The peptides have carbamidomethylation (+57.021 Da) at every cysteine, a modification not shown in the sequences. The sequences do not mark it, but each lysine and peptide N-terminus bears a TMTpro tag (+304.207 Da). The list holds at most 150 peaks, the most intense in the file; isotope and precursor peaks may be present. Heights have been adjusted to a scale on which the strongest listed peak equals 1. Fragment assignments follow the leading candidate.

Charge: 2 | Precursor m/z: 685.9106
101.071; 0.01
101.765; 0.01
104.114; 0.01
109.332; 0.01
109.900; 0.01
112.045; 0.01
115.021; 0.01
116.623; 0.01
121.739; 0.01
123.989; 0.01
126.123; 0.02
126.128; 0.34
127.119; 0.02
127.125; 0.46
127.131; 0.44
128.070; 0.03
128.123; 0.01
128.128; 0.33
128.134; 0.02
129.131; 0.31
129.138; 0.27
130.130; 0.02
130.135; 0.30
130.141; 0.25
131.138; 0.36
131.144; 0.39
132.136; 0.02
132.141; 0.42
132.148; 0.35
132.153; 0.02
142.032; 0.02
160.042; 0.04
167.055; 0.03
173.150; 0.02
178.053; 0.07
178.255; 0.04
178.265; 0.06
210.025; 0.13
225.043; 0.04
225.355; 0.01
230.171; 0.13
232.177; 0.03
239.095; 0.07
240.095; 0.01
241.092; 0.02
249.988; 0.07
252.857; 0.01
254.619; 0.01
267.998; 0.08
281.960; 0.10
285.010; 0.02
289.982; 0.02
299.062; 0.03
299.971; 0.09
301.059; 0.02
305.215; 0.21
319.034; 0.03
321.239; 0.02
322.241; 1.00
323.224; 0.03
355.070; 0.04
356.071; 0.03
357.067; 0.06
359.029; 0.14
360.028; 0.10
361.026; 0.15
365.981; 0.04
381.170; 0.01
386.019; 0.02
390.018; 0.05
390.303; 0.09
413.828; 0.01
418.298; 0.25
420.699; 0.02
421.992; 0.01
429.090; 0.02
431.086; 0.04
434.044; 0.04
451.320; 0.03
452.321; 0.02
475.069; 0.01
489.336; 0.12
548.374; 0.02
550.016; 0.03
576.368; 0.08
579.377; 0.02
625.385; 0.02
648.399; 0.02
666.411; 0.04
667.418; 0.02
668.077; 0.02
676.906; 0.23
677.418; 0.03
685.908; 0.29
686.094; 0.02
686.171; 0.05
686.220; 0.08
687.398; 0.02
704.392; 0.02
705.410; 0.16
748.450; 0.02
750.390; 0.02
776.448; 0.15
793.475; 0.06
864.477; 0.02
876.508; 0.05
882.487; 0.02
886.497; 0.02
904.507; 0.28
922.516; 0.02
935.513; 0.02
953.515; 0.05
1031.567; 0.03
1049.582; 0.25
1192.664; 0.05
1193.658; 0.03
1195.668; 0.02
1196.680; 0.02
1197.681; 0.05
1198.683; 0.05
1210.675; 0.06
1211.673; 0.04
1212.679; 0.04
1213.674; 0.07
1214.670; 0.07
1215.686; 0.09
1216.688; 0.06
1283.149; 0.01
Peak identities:
| m/z | ion |
|---|---|
| 101.07 | immonium Q |
| 126.12 | reporter |
| 126.13 | reporter |
| 127.12 | reporter |
| 127.13 | reporter |
| 127.13 | reporter |
| 128.12 | reporter |
| 128.13 | reporter |
| 128.13 | reporter |
| 129.13 | reporter |
| 129.14 | reporter |
| 130.13 | reporter |
| 130.14 | reporter |
| 130.14 | reporter |
| 131.14 | reporter |
| 131.14 | reporter |
| 132.14 | reporter |
| 132.14 | reporter |
| 132.15 | reporter |
| 132.15 | reporter |
| 305.22 | whole tag |
| 390.30 | a1 |
| 418.30 | b1 |
| 451.32 | y1 |
| 452.32 | y1 M+1 |
| 548.37 | a3 |
| 576.37 | b3 |
| 579.38 | y2 |
| 648.40 | y3-H2O |
| 666.41 | y3 |
| 667.42 | y3 M+1 |
| 676.91 | precursor-H2O++ |
| 677.42 | a4 |
| 685.91 | precursor++ |
| 705.41 | b4 |
| 935.51 | y6-H2O |
| 953.52 | y6 |
Top hit: LSAESQK - toss-up, 50%; alternatively LASESQK - toss-up, 40%
Observed mass: 1369.807 Da

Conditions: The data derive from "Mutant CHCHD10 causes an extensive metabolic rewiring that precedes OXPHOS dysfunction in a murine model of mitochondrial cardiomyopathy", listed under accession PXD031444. Biological source: Mus musculus. Experimental condition: material: heart. Cleavage enzyme: trypsin. Run on Orbitrap Fusion Lumos, fragmented with HCD.